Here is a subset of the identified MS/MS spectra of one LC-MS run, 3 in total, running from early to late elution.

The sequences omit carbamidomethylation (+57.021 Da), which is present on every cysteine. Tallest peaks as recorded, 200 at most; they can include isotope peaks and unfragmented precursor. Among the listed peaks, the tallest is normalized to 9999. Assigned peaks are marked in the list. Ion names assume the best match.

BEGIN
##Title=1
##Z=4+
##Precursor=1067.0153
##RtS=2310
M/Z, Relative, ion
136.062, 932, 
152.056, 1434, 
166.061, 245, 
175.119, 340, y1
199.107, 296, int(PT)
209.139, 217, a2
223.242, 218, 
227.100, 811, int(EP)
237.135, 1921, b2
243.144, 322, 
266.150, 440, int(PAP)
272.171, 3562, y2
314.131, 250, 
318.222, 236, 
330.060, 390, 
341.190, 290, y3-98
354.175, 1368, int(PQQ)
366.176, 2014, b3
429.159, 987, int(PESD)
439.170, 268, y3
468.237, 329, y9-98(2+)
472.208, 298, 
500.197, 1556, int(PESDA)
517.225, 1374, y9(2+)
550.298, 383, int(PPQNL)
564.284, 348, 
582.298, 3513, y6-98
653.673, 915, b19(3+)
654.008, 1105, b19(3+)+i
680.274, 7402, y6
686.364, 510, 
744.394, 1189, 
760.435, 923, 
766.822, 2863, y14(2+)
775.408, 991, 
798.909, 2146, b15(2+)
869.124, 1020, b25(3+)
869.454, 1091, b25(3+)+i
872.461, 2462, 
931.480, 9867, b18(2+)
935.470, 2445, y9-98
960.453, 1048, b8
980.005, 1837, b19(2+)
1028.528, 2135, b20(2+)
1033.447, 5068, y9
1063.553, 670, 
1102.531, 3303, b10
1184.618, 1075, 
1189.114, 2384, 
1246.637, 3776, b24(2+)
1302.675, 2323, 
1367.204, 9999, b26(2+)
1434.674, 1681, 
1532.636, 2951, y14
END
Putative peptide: VHEPPREDAAPTKPAPPAPPPPQNLQPESDAPQQPGSS[+79.9663]PR
Conf.: 0.90
Not ruled out: -
PTMs: phosphorylation on S38; Formula: C182H283N54O63P; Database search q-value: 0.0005; Order not fixed by the main ion series: V1-H2, P4-D8, P11-A15, P16-A18, P21-N24, P27-A31, P32-Q34, P35-S37

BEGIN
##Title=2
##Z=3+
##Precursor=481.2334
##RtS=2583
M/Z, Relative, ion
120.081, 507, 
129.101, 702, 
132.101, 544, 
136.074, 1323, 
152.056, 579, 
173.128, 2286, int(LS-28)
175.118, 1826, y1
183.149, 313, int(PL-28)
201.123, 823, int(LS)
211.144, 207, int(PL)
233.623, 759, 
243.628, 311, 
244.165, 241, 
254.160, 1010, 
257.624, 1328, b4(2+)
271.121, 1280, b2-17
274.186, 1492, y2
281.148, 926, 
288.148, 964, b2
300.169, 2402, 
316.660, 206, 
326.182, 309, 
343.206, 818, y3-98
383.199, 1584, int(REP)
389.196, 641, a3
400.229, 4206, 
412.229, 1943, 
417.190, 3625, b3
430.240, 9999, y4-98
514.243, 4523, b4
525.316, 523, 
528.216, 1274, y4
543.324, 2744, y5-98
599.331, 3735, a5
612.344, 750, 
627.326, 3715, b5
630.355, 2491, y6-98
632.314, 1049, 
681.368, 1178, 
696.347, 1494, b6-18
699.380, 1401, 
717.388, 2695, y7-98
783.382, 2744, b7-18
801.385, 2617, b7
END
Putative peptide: MREPLSSISS[+79.9663]VR
Conf.: 0.95
Not ruled out: MREPLSSIS[+79.9663]SVR, 0.05
The doubt is over which residue is modified.
PTMs: phosphorylation on S10; Formula: C56H101N18O22PS; Order not fixed by the main ion series: M1-R2, S9-S10

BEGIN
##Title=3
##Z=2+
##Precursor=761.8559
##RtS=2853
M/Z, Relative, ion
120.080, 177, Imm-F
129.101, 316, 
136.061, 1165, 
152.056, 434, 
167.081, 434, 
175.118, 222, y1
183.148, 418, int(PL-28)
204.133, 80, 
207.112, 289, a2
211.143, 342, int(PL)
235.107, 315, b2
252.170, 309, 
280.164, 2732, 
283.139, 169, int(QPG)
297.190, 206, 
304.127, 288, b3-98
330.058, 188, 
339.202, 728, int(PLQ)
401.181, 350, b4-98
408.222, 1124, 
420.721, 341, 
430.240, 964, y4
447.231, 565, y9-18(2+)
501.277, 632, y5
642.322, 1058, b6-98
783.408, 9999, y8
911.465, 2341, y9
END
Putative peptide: SFS[+79.9663]PLQPGQAPTGR
Conf.: 0.98
Not ruled out: -
PTMs: phosphorylation on S3; Formula: C63H100N19O23P; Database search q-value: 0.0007; Order not fixed by the main ion series: S1-F2, S3-L5, P7-Q9, P11-G13

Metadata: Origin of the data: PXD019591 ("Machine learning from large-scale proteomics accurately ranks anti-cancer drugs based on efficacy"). Organism: Homo sapiens. Sample conditions: material: cancer cell line. Digestion protease: trypsin. Which instrument? Q Exactive Plus.